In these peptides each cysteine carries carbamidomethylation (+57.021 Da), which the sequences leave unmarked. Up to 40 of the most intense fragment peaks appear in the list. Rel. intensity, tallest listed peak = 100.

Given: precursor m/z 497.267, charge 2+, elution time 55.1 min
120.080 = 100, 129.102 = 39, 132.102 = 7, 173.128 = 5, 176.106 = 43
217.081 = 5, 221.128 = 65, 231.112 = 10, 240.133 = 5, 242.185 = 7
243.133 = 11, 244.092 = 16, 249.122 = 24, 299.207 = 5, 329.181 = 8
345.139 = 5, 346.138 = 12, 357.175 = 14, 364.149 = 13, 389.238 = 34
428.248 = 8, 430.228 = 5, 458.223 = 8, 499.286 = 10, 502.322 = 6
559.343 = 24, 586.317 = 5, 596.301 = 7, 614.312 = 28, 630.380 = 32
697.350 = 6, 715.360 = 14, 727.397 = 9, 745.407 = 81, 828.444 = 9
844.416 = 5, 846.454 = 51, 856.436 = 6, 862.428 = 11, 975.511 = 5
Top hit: FTDAGLKEL
Confidence in the match: 0.99
Modifications: none
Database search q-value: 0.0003
Source protein: eIF5-mimic protein 1 (BZW2, Q9Y6E2)
Neutral mass: 992.519 Da
Residues the ladder does not order: K7-E8
Annotation:
- y1, 132.102
- y3, 389.238
- y4, 502.322
- y5, 559.343
- y6, 630.380
- y7, 745.407
- y8, 846.454
- b2, 249.122
- b3, 364.149
- b8, 862.428
- y2-H2O, 243.133
- y7-H2O, 727.397
- y8-H2O, 828.444
- b2-H2O, 231.112
- b3-H2O, 346.138
- b8-H2O, 844.416
- a2, 221.128
- int TD, 217.081
- int LK, 242.185
- int DAG, 244.092
- int GLK, 299.207
- int TDAG, 345.139
- int DAGL, 357.175
- int GLKE, 428.248
- Imm-F, 120.080

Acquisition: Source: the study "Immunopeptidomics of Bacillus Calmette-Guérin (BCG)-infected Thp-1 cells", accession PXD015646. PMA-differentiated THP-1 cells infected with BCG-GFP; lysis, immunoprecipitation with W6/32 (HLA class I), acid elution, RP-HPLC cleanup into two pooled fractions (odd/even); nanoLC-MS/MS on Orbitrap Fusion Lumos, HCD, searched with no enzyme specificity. Which protease was used? None; the peptides were measured undigested. The experiment used Orbitrap Fusion Lumos as its mass spectrometer.